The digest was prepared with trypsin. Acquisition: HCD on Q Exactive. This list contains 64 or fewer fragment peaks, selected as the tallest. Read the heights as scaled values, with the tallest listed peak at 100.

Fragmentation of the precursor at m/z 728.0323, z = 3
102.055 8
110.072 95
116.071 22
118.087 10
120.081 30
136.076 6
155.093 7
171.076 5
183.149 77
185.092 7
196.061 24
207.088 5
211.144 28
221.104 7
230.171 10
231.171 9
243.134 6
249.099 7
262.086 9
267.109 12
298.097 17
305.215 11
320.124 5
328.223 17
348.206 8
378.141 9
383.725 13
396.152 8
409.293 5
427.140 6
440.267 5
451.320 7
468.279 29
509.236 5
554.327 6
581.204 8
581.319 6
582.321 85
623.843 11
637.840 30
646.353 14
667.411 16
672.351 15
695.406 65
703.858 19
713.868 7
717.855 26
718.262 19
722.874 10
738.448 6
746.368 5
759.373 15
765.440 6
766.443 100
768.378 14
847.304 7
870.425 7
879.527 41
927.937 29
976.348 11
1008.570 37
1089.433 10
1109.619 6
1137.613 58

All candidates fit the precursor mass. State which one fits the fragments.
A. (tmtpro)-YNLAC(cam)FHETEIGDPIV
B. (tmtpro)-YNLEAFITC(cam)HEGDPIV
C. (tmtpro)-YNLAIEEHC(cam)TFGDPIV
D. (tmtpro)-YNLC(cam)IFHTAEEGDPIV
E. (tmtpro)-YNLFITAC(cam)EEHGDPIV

C, peptide (tmtpro)-YNLAIEEHC(cam)TFGDPIV. The matched b and y ions number 9 for A, 8 for B, 15 for C, 8 for D and 8 for E.

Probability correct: 99%
What each peak is:
118.087 → y1
231.171 → y2
328.223 → y3
468.279 → b1
582.321 → b2
695.406 → b3
766.443 → b4
879.527 → b5
1008.570 → b6
1137.613 → b7
637.840 → b8^2
717.855 → b9^2
768.378 → b10^2
870.425 → b12^2
927.937 → b13^2
759.373 → b10-H2O^2
554.327 → a2
667.411 → a3
738.448 → a4
1109.619 → a7
183.149 → PI-CO internal
211.144 → PI internal
243.134 → IE internal
249.099 → EH-H2O internal
262.086 → C(cam)T internal
267.109 → EH internal
298.097 → HC(cam) internal
320.124 → FGD internal
378.141 → EEH-H2O internal
396.152 → EEH internal
427.140 → EHC(cam) internal
509.236 → IEEH internal
102.055 → imm(E)
110.072 → imm(H)
120.081 → imm(F)
136.076 → imm(Y)
305.215 → tag ion